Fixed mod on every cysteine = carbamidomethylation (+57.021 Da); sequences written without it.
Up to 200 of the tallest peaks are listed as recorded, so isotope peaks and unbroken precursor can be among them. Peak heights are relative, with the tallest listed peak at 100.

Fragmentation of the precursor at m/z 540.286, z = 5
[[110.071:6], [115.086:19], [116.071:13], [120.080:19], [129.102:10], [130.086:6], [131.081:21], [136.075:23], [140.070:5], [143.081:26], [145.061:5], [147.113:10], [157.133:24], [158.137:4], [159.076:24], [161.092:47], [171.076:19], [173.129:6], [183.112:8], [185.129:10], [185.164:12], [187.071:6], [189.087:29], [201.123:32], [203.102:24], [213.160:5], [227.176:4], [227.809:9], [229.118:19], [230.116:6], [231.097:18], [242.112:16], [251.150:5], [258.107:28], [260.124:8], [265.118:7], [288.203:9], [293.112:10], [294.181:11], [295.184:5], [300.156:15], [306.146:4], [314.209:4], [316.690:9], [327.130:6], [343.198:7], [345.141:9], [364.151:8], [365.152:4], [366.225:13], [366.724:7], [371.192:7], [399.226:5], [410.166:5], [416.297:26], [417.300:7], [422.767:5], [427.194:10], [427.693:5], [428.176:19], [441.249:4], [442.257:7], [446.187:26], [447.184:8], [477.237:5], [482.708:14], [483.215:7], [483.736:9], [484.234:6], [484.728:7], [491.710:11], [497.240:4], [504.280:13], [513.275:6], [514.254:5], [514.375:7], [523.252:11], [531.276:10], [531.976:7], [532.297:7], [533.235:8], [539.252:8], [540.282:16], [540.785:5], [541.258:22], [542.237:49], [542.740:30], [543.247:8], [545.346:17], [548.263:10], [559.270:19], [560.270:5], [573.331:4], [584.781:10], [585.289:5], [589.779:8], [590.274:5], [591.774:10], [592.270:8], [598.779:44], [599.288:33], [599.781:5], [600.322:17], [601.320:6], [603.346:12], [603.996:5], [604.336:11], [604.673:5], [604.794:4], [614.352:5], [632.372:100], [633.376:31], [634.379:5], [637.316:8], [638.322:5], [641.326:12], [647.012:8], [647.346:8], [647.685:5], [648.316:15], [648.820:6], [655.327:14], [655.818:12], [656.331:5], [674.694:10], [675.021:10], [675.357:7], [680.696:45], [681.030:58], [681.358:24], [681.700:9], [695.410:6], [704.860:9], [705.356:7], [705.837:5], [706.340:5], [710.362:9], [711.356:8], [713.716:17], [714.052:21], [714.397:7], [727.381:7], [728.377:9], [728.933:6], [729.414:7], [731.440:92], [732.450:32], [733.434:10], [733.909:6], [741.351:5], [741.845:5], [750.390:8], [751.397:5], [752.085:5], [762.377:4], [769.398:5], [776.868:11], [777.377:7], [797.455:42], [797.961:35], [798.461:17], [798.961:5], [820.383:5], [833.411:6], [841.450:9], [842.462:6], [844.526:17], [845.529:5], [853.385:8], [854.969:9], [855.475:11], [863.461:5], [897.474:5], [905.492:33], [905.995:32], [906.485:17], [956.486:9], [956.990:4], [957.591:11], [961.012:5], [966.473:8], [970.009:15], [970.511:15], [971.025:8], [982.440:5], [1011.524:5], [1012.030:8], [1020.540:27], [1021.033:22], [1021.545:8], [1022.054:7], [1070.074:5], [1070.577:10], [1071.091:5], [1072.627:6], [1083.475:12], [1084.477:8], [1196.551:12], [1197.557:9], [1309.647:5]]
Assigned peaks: y1+ +K 147.11 | y3+ +LR 416.30 | y4+ +E 545.35 | y5+ +S 632.37 | y5++ 316.69 | y6+ +V 731.44 | y6++ 366.23 | y7+ +I 844.53 | y7++ 422.77 | y9+ +DL 1072.63 | y12++ +RVE 728.93 | y13++ +H 797.46 | y13+++ 531.98 | y14++ +D 854.97 | y15++ +T 905.49 | y15+++ 604.00 | y16++ +E 970.01 | y16+++ 647.01 | y17++ +T 1020.54 | y17+++ 680.70 | y18++ +V 1070.07 | y18+++ 713.72 | b2+ +TS 189.09 | b3+ +A 260.12 | b5+ +AD 446.19 | b6+ +L 559.27 | y1-H2O+ 129.10 | y1-NH3+ 130.09 | y16-H2O++ 961.01 | y17-H2O++ 1011.52 | y17-NH3++ 1012.03 | b2-H2O+ 171.08 | b3-H2O+ 242.11 | b5-H2O+ 428.18 | a2+ 161.09 | a6+ 531.28 | int AA-CO 115.09 | int SA-CO 131.08 | int AA 143.08 | int SA 159.08 | int VT-CO 173.13 | int VT-H2O 183.11 | int LV-CO 185.16 | int AD 187.07 | int VT 201.12 | int TE-CO 203.10 | int LV 213.16 | int LI 227.18 | int DL 229.12 | int TE 231.10 | int AAD 258.11 | int ADL 300.16 | int LVT 314.21 | int SAAD 345.14 | int AADL 371.19 | int ADLV 399.23 | imm. H 110.07 | y6++ 13C 366.72 | y3+ 13C 417.30 | b6+ 13C 560.27 | y5+ 13C 633.38 | y5+ 13C2 634.38 | y16+++ 13C 647.35 | y16+++ 13C2 647.69 | y17+++ 13C 681.03 | y17+++ 13C2 681.36 | y18+++ 13C 714.05 | y13++ 13C 797.96 | y13++ 13C2 798.46 | y13++ 13C3 798.96 | y7+ 13C 845.53 | y14++ 13C 855.48 | y15++ 13C 906.00 | y16++ 13C 970.51 | y17++ 13C 1021.03 | y18++ 13C 1070.58
Peptide: TSAADLVTETDHRVEDLIVSELRK [high, 99%]
Mods: none
Molecular formula: C114H193N33O42
Monoisotopic mass: 2696.3981 Da
Matched intensity: 54%
Backbone bonds with an ion: 17 of 23
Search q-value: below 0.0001
Protein's organism: Mus musculus
Precursor neutral mass: 2696.394 Da
Residues the ladder does not order: T1-S2, A4-D5, R13-E15, D16-L17, L22-R23

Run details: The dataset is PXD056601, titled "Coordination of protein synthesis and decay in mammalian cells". Biological source: Mus musculus. Protein digestion was performed with trypsin. Acquisition details: instrument Orbitrap Exploris 480, fragmentation HCD.